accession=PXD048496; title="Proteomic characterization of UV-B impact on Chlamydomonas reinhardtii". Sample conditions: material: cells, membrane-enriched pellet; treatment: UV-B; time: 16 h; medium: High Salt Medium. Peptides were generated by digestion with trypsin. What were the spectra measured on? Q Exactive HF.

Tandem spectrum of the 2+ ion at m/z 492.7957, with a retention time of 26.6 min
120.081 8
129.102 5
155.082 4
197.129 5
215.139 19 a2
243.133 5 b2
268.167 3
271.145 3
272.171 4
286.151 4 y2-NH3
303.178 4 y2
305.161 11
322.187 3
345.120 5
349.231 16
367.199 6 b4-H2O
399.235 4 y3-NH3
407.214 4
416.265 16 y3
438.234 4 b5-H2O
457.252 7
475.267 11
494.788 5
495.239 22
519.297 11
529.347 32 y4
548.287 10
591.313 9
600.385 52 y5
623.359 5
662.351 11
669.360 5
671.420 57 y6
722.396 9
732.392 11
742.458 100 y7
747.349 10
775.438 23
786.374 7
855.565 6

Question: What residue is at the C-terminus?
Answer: Arginine, R.

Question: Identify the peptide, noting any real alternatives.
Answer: ELAAALIQR 0.99

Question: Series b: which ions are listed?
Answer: b2.